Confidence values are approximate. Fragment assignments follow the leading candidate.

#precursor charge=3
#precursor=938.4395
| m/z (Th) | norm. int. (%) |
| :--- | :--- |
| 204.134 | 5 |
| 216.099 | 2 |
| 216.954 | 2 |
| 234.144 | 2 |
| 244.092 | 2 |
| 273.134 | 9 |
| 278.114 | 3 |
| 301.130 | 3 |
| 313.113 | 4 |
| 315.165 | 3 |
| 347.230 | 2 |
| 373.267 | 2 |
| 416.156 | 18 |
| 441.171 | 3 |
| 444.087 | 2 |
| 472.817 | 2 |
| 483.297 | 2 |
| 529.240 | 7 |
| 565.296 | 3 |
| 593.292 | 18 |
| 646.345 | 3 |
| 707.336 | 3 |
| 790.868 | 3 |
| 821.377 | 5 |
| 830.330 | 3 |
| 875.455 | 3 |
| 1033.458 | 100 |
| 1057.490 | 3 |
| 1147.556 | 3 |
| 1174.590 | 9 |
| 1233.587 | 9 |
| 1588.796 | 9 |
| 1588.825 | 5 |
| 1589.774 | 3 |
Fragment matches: 204.134 (y(2)) | 593.292 (y(5)) | 707.336 (y(6)) | 821.377 (y(7)) | 1033.458 (y(9)) | 301.130 (b(2)) | 416.156 (b(3)) | 529.240 (b(4)) | 1174.590 (b(10)) | 790.868 (b(13)++) | 315.165 (y(3)-H2O) | 273.134 (a(2)) | 216.099 (internal-NE-CO) | 244.092 (internal-NE) | 278.114 (internal-YN) | 441.171 (internal-PDNN)
Peptide call: [Carbamidomethyl]-GWDLYKPASVYNESLPDNNPYEGK [0.40]

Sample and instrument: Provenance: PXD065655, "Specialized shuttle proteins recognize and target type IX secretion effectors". Species of origin: Flavobacterium johnsoniae. Recorded for this sample: strain: CJ1827 (streptomycin-resistant derivative of ATCC 17061); material: cell lysate; medium: Casitone Yeast Extract (CYE); extract: anti-GFP co-immunoprecipitation after DSSO cross-linking. The digest was prepared with trypsin. The mass spectrometer was Q Exactive Plus. Where isotope peaks gave a fragment's charge, it was converted to its singly charged m/z.